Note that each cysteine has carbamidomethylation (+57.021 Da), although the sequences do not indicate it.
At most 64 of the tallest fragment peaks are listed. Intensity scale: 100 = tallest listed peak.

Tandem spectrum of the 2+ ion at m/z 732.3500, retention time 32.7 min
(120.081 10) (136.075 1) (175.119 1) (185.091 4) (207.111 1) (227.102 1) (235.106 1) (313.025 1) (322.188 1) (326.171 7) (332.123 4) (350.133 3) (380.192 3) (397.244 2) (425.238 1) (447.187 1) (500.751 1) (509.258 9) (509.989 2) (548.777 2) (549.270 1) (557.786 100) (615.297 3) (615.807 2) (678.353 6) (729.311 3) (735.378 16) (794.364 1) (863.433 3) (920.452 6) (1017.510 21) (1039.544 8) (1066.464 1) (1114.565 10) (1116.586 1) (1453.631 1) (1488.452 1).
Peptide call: FSDPPGQGPTGTFR (confidence 99%)
Elemental formula: C65H94N18O21
Monoisotopic mass: 1462.6841 Da
Intensity explained: 85%
From protein: Proline-rich protein 5 (PRR5, P85299)
Measured neutral mass: 1462.685 Da
Order not fixed by the main ion series: F1-S2, P9-T12
Matched peaks:
imm. F	120.08
y1	175.12
a2	207.11
b2	235.11
y2	322.19
b3-H2O	332.12
b3	350.13
PPGQ internal	380.19
b4	447.19
y10-NH3²⁺	500.75
y10²⁺	509.26
y11-H2O²⁺	548.78
y11-NH3²⁺	549.27
y11²⁺	557.79
y12²⁺	615.30
y6	678.35
b7	729.31
y7	735.38
y8	863.43
y9	920.45
y10	1017.51
y11	1114.57

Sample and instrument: Biological source: Homo sapiens. For these spectra the fragmentation method was HCD.